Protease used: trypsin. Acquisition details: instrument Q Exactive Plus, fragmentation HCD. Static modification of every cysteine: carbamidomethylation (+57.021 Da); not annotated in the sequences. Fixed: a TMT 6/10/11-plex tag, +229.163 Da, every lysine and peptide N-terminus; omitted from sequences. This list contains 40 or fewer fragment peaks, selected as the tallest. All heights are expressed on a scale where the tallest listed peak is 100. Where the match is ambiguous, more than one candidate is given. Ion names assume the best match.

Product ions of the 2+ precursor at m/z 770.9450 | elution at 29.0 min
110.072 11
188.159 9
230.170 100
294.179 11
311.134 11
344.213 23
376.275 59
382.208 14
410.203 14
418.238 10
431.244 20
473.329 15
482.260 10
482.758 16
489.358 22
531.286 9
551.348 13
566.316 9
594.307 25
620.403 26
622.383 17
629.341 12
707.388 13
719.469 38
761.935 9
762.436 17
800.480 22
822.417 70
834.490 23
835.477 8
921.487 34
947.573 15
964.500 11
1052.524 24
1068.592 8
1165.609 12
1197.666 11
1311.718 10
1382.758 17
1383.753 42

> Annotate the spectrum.
mz,ion
230.170,tag ion
344.213,b1
376.275,y1
431.244,b2
489.358,y2
566.316,a3
594.307,b3
620.403,y3
707.388,b4
719.469,y4
761.935,p-18^2+
762.436,p-17^2+
822.417,b5
834.490,y5
921.487,b6
947.573,y6
1052.524,b7
1165.609,b8
1197.666,y8

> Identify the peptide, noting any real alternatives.
NSYLDVMLK
ID confidence: 0.99
Other candidates: -